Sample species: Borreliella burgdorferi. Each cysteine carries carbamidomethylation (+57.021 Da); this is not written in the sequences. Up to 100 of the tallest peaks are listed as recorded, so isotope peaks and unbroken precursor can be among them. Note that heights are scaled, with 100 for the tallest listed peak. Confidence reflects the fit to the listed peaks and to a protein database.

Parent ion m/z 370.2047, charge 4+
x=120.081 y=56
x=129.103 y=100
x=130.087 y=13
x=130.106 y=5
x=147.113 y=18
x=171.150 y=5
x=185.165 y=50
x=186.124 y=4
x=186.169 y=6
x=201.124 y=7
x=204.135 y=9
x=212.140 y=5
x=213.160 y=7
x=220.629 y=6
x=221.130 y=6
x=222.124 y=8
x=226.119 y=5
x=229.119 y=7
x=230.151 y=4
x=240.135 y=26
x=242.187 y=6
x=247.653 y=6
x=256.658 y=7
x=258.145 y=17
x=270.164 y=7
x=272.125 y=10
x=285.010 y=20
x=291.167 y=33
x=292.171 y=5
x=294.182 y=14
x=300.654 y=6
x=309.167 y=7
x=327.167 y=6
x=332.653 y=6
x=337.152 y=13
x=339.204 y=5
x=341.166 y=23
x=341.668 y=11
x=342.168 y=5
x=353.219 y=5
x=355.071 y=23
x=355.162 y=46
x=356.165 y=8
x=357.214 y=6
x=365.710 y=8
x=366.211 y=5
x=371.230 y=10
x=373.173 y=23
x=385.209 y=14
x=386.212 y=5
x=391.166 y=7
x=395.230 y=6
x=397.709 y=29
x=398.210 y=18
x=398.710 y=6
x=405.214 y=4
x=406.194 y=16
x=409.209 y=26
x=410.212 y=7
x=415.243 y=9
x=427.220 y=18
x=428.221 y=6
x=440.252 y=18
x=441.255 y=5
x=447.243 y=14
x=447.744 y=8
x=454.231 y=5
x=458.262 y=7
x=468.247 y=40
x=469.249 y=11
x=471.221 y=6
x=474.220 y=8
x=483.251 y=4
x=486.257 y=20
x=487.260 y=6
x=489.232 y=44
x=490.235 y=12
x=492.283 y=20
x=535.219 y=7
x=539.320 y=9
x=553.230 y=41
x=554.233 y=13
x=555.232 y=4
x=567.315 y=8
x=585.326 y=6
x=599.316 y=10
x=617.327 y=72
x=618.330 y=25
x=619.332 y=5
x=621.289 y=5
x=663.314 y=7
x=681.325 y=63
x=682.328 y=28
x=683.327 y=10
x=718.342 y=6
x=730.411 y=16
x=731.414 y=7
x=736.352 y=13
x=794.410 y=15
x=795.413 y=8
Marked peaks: 147.113 -> y1, 204.135 -> y2, 291.167 -> y3, 406.194 -> y4, 553.230 -> y5, 681.325 -> y6, 341.166 -> y6++, 794.410 -> y7, 397.709 -> y7++, 447.243 -> y8++, 258.145 -> b2, 373.173 -> b3, 486.257 -> b4, 585.326 -> b5, 129.103 -> y1-H2O, 130.087 -> y1-NH3, 186.124 -> y2-H2O, 489.232 -> y5-CH4SO, 535.219 -> y5-H2O, 617.327 -> y6-CH4SO, 663.314 -> y6-H2O, 309.167 -> y6-CH4SO++, 332.653 -> y6-NH3++, 730.411 -> y7-CH4SO, 365.710 -> y7-CH4SO++, 415.243 -> y8-CH4SO++, 240.135 -> b2-H2O, 355.162 -> b3-H2O, 468.247 -> b4-H2O, 567.315 -> b5-H2O, 230.151 -> a2, 458.262 -> a4, 357.214 -> int KDL, 391.166 -> int KM(+15.99)D, 130.106 -> y1-H2O isotope, 292.171 -> y3 isotope, 341.668 -> y6++ isotope, 342.168 -> y6++ 2nd isotope, 356.165 -> b3-H2O isotope, 366.211 -> y7-CH4SO++ isotope, 398.210 -> y7++ isotope, 398.710 -> y7++ 2nd isotope, 447.744 -> y8++ isotope, 469.249 -> b4-H2O isotope, 487.260 -> b4 isotope, 490.235 -> y5-CH4SO isotope, 554.233 -> y5 isotope, 555.232 -> y5 2nd isotope, 618.330 -> y6-CH4SO isotope, 619.332 -> y6-CH4SO 2nd isotope, 682.328 -> y6 isotope, 683.327 -> y6 2nd isotope, 731.414 -> y7-CH4SO isotope, 795.413 -> y7 isotope
Peptide call: EKDLVVIKM(+15.99)DSGK
Conf.: 0.99
PTMs: oxidation on M9; Share of listed intensity explained: 66%; Bonds covered: 11 of 12; Order not shown by the fragments: E1-K2